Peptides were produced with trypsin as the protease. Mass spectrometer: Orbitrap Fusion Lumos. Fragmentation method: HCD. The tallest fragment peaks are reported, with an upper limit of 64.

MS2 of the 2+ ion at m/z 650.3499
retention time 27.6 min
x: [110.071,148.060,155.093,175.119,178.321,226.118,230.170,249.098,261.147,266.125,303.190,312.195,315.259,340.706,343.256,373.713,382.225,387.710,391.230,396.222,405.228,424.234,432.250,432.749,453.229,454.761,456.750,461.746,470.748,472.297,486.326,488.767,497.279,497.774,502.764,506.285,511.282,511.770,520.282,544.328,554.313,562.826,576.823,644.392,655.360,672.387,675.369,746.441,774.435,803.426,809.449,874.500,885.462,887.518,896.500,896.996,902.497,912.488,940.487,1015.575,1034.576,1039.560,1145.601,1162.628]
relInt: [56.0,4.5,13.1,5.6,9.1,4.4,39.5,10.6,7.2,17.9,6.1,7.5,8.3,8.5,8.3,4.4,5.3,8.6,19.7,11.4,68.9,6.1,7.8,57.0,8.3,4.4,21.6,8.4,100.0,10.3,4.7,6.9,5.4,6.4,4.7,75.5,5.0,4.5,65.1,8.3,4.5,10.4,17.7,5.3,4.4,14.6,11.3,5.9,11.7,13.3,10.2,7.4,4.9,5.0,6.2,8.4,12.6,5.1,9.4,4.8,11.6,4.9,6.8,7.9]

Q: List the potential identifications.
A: HQK[TMT6plex]GEMVLE (near certain)

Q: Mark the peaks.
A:
  470.748 b6++
  405.228 b5++
  520.282 b7++
  110.071 imm H
  230.170 intact tag
  266.125 b2
  576.823 b8++
  672.387 internal-QK[TMT6plex]GE
  1034.576 y7
  396.222 b5-H2O++
  675.369 internal-K[TMT6plex]GEM
  249.098 b2-NH3
  809.449 b5
  940.487 b6
  340.706 b4++
  461.746 b6-H2O++
  544.328 internal-K[TMT6plex]GE
  1162.628 y8
  261.147 y2
  1145.601 y8-NH3
  912.488 a6
  511.282 b7-H2O++
  1039.560 b7
  486.326 internal-QK[TMT6plex]
  148.060 y1
  511.770 b7-NH3++

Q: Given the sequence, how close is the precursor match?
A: theoretical_mz=650.3501; error=-0.2 ppm.